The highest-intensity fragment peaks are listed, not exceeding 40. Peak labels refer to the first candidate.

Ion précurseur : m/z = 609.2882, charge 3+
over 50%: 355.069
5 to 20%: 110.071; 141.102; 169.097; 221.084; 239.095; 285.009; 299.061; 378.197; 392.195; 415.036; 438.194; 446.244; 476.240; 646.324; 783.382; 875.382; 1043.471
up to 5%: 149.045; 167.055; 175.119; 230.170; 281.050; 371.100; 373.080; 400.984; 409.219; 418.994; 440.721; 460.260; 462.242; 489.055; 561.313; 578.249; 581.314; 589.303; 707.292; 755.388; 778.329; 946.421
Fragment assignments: 110.071 imm(H), 175.119 y(1), 230.170 cleaved tag, 392.195 b(5)²⁺, 438.194 y(7)²⁺, 440.721 b(6)²⁺, 460.260 b(2), 476.240 b(7)²⁺, 561.313 a(3), 578.249 y(4), 589.303 b(3), 646.324 b(4), 707.292 y(5), 755.388 a(5), 778.329 y(6), 783.382 b(5), 875.382 y(7), 946.421 y(8), 1043.471 y(9)
Match: [+229.1629]-TEEGHPAPAEWGC[+57.0215]R
Reliability: 0.99
Alternatives: none
Calculated mass: 1824.8416 Da; Precursor mass error: +0.6 ppm; Cleavages seen: 10 of 13; Neutral mass: 1824.843 Da

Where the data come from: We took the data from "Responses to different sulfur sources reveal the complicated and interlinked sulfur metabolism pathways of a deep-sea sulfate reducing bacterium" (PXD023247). The sample material stems from Oceanidesulfovibrio marinus. Experimental condition: run type: fraction series; strain: CS1; material: cells. Protease: trypsin. The peptide ions were fragmented by HCD; the mass spectrometer was Q Exactive Plus.